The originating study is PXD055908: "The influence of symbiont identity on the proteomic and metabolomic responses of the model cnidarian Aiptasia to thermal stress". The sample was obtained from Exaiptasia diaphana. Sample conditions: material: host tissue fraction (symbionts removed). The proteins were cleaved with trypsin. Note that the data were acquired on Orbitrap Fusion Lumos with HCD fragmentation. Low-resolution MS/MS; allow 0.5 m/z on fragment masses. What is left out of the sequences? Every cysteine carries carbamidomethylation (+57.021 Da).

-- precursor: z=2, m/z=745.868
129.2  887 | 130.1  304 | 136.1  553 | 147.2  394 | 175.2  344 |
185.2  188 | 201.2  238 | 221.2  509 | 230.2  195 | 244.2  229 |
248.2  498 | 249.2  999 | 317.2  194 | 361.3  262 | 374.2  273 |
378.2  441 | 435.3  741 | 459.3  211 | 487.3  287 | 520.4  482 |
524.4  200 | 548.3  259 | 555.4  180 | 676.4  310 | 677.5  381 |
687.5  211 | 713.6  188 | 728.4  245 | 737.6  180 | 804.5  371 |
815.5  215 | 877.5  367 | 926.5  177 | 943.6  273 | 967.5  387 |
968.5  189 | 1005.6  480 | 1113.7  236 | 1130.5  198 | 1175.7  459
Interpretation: (pyro)-QHEGIQQYYITK
P(correct): 0.99
Mods: cyclisation to pyroglutamate on the N-terminus | Molecular formula: C68H99N17O21 | Explained intensity: 62% | Bond coverage: 10 of 11 | Order not fixed by the main ion series: Q1-H2
Identified fragments:
129.2  887 = y1-H2O | 130.1  304 = unassigned | 136.1  553 = immonium Y | 147.2  394 = y1 | 175.2  344 = unassigned |
185.2  188 = unassigned | 201.2  238 = unassigned | 221.2  509 = a2 | 230.2  195 = y2-H2O | 244.2  229 = unassigned |
248.2  498 = y2 | 249.2  999 = b2 | 317.2  194 = unassigned | 361.3  262 = y3 | 374.2  273 = unassigned |
378.2  441 = b3 | 435.3  741 = b4 | 459.3  211 = unassigned | 487.3  287 = unassigned | 520.4  482 = unassigned |
524.4  200 = y4 | 548.3  259 = b5 | 555.4  180 = unassigned | 676.4  310 = b6 | 677.5  381 = unassigned |
687.5  211 = y5 | 713.6  188 = unassigned | 728.4  245 = unassigned | 737.6  180 = unassigned | 804.5  371 = b7 |
815.5  215 = y6 | 877.5  367 = unassigned | 926.5  177 = y7-NH3 | 943.6  273 = y7 | 967.5  387 = b8 |
968.5  189 = b8 iso1 | 1005.6  480 = unassigned | 1113.7  236 = y9 | 1130.5  198 = b9 | 1175.7  459 = unassigned